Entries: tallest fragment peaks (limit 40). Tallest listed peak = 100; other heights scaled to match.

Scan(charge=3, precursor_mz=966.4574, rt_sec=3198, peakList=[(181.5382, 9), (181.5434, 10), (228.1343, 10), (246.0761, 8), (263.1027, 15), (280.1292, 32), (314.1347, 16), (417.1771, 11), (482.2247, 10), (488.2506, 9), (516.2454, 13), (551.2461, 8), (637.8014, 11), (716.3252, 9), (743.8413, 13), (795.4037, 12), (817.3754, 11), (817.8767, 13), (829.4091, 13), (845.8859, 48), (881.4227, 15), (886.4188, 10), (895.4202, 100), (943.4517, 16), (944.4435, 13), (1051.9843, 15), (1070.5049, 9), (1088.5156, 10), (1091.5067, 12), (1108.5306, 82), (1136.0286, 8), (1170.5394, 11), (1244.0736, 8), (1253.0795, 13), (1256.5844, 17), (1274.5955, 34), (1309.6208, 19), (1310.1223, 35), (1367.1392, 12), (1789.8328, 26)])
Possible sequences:
1. TISHFHYTTWPDFGVPESPASFLNF - high, 90%
Modified residues: none
Elemental formula: C139H185N31O38
Mass error: +0.2 ppm
Share of listed intensity explained: 84%
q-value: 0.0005
Protein match: Tyrosine-protein phosphatase non-receptor type 2 (PTPN2, P17706)
Protein positions: 171-195
Protein's organism: Homo sapiens
Precursor neutral mass: 2896.350 Da
Termini: one end was not made by the enzyme
Order not fixed by the main ion series: T1-Y7, P11-D12, P16-S18, P19-A20, S21-F22, N24-F25
What each peak is:
int LN 228.1343
y2-NH3 263.1027
y2 280.1292
int PES 314.1347
int PDFG 417.1771
int PESPA 482.2247
int PDFGV 516.2454
b10++ 637.8014
b12++ 743.8413
y7 795.4037
b13++ 817.3754
b13++ isotope 817.8767
b14++ 845.8859
b7 886.4188
b15++ 895.4202
b18++ 1051.9843
b9-H2O 1070.5049
b9 1088.5156
y10-NH3 1091.5067
y10 1108.5306
b20++ 1136.0286
b21-H2O++ 1170.5394
b22-H2O++ 1244.0736
b22++ 1253.0795
b10-H2O 1256.5844
b10 1274.5955
b23++ 1309.6208
b23++ isotope 1310.1223
b15 1789.8328

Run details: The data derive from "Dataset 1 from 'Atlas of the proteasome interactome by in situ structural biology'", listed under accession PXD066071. Organism(s): Homo sapiens. Sample conditions: treatment: in situ SDA crosslinking with UV; fraction: SEC fraction 5. Digestion enzyme: trypsin. Spectra were acquired on Orbitrap Eclipse.